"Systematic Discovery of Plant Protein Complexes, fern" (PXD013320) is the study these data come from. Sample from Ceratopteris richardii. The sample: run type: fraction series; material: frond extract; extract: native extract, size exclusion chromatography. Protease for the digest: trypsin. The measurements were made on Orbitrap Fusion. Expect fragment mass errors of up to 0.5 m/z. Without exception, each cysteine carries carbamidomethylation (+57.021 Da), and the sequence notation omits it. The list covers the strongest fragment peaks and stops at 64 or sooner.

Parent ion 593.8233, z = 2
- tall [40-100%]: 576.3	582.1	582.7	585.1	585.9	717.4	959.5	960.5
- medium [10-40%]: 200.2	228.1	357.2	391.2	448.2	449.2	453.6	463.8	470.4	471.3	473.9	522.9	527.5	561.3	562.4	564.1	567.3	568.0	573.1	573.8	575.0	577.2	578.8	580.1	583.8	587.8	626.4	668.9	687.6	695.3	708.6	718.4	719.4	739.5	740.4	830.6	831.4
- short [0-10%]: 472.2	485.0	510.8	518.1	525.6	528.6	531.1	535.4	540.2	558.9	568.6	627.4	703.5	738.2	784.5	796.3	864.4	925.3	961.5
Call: NIEIGVIGTDR
Confidence: near certain, 99%
Formula: C50H87N15O18
Monoisotopic mass: 1185.6354 Da
Precursor error: -2.8 ppm
Intensity explained: 42%
Bond coverage: 6 of 10
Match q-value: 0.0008
Protein: Proteasome subunit alpha type (KP509_01G066300, A0A8T2VM49)
Position in protein: 207-217
Precursor neutral mass: 1185.632 Da
Ion assignments: y3 = 391.2; y4 = 448.2; y5 = 561.3; y7 = 717.4; y8 = 830.6; y9 = 959.5; b2 = 228.1; b3 = 357.2; b4 = 470.4; b6 = 626.4; b7 = 739.5; parent-H2O^2 = 585.1; y4+i = 449.2; b6+i = 627.4; y7+i = 718.4; b7+i = 740.4; y8+i = 831.4